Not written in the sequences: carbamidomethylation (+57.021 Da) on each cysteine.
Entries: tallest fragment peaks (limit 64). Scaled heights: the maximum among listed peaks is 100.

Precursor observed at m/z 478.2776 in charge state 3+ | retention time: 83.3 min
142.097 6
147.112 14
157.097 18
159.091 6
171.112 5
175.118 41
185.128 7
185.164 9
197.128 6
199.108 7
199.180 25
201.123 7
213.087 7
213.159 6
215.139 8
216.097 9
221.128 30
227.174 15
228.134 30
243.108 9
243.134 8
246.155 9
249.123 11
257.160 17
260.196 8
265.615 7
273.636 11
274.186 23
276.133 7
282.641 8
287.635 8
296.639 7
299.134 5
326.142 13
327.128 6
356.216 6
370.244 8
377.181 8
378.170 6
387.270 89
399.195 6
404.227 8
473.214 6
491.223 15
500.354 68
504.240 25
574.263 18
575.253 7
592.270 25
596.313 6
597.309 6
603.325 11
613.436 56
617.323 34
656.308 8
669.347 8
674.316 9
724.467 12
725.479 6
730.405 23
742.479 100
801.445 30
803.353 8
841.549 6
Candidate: TFQNTVELIIVR, near certain
PTMs: none | Calculated monoisotopic mass: 1431.8086 Da | Precursor error: +1.7 ppm | Backbone bonds with an ion: 10 of 11 | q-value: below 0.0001 | From protein: Erbin (ERBIN, Q96RT1) | Protein's organism: Homo sapiens | Stretches of unproven order: T1-F2
Peak annotations: {"742.479": "y6", "387.270": "y3", "500.354": "y4", "613.436": "y5", "175.118": "y1", "221.128": "a2", "592.270": "b5", "199.180": "int(LI-CO)", "274.186": "y2", "574.263": "b5-H2O", "257.160": "y2-NH3", "227.174": "int(LI)", "491.223": "b4", "724.467": "y6-H2O", "249.123": "b2", "185.164": "int(IV-CO)", "216.097": "int(NT)", "243.108": "int(QN)", "674.316": "b6-NH3", "377.181": "b3", "215.139": "int(EL-CO)", "370.244": "y3-NH3", "243.134": "int(EL)", "803.353": "b7-NH3", "276.133": "int(FQ)", "201.123": "int(TV)", "841.549": "y7", "473.214": "b4-H2O", "213.159": "int(IV)", "356.216": "int(ELI)"}

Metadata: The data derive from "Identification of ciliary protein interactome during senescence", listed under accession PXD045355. The sample was prepared from Homo sapiens. Proteins were proteolysed with trypsin. Spectrometer: Q Exactive.